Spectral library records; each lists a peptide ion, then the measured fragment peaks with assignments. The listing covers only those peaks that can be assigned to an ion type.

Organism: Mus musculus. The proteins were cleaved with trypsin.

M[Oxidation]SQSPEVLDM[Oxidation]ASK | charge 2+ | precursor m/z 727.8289
1005.491   100 (y9)
941.492   59 (y9-CH4SO)
1092.524   48 (y10)
363.133   43 (b3)
235.074   37 (b2)
503.248   33 (y9 2+)
101.071   31 (imm(Q))
1028.527   30 (y10-CH4SO)
680.329   29 (y6)
450.165   24 (b4)
567.243   22 (y5)
207.080   21 (a2)
129.102   21 (y1-H2O)
452.217   18 (y4)
432.155   16 (b4-H2O)
299.135   16 (b3-CH4SO)
779.394   16 (y7)
216.098   13 (internal-SQ)
616.330   12 (y6-CH4SO)
386.166   12 (b4-CH4SO)
171.076   11 (b2-CH4SO)
227.102   11 (internal-PE)
388.221   10 (y4-CH4SO)
234.145   10 (y2)
147.112   9 (y1)
198.087   9 (internal-SQ-H2O)
908.438   9 (y8)
303.130   8 (internal-SQS)
715.397   8 (y7-CH4SO)
345.123   7 (b3-H2O)
305.182   7 (y3)
326.171   7 (internal-PEV)
1203.544   7 (y11-NH3)
554.279   7 (internal-PEVLD)
1307.611   6 (y12)
188.103   6 (internal-SQ-CO)
1074.514   6 (y10-H2O)
645.308   6 (y12-H2O 2+)
601.791   6 (y11-H2O 2+)
422.172   5 (a4)
987.487   5 (y9-H2O)
285.120   5 (internal-SQS-H2O)
1243.622   4 (y12-CH4SO)
Conf.: firm

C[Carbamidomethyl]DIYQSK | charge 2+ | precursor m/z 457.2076
525.266   100 (y4)
129.102   95 (y1-H2O)
276.065   89 (b2)
136.076   84 (imm(Y))
133.043   79 (a1)
234.145   75 (y2)
147.113   60 (y1)
638.349   59 (y5)
753.376   43 (y6)
345.177   40 (y3-NH3)
130.086   36 (y1-NH3)
292.130   31 (internal-YQ)
362.203   31 (y3)
201.123   28 (internal-DI-CO)
389.148   28 (b3)
101.071   25 (imm(Q))
248.070   16 (a2)
361.152   15 (a3)
216.133   12 (y2-H2O)
216.097   12 (internal-QS)
198.087   11 (internal-QS-H2O)
405.211   9 (internal-IYQ)
229.118   8 (internal-DI)
Conf.: firm

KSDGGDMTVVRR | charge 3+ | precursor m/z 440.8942
596.790   100 (y11 2+)
495.761   55 (y9 2+)
381.225   42 (y6 2+)
175.119   34 (y1)
553.273   28 (y10 2+)
435.218   15 (prec-NH3 3+)
198.124   8 (b2-H2O)
587.781   8 (y11-H2O 2+)
613.381   7 (y5-NH3)
413.263   5 (y3-NH3)
512.331   5 (y4-NH3)
560.229   5 (b6)
203.065   4 (internal-SD)
101.107   3 (a1)
430.288   3 (y3)
199.107   3 (b2-NH3)
434.892   3 (prec-H2O 3+)
112.087   3 (imm(R-NH3))
744.426   3 (y6-NH3)
314.191   3 (y2-NH3)
467.247   2 (y8 2+)
315.707   2 (y5 2+)
265.181   2 (y4 2+)
430.225   2 (y7-NH3 2+)
Conf.: firm

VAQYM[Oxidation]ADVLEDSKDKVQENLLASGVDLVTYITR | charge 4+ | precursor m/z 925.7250
653.361   100 (y5)
980.541   89 (y8)
752.433   66 (y6)
1223.664   61 (y11)
1294.701   57 (y12)
101.071   43 (imm(Q))
175.119   42 (y1)
299.171   40 (b3)
865.519   40 (y7)
1136.629   39 (y10)
171.113   35 (b2)
143.118   33 (a2)
552.316   31 (y4)
136.076   29 (imm(Y))
1079.610   17 (y9)
389.251   15 (y3)
1407.791   15 (y13)
894.410   14 (b8)
276.167   13 (y2)
795.331   12 (b7)
Conf.: firm

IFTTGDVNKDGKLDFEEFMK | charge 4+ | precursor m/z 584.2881
120.081   100 (imm(F))
233.165   43 (a2)
129.102   34 (y1-H2O)
130.086   27 (y1-NH3)
147.113   19 (y1)
936.447   18 (y16 2+)
945.402   15 (y7)
175.106   15 (internal-TT-CO)
221.128   13 (internal-FT-CO)
1058.485   13 (y8)
986.969   13 (y17 2+)
261.159   11 (b2)
203.102   10 (internal-TT)
658.314   10 (y17 3+)
830.368   10 (y6)
278.152   9 (y2)
425.222   8 (y3)
692.330   8 (y18 3+ isotope)
249.123   8 (internal-FT)
1358.627   8 (y11)
274.102   7 (internal-TGD)
1243.591   7 (y10)
159.076   6 (internal-TG)
800.886   6 (y13 2+)
185.092   6 (internal-TT-H2O)
735.348   6 (y12-NH3 2+)
554.263   5 (y4)
691.998   5 (y18 3+)
102.055   5 (imm(E))
104.053   4 (imm(M))
231.113   4 (internal-FT-H2O)
683.310   4 (y5)
Conf.: firm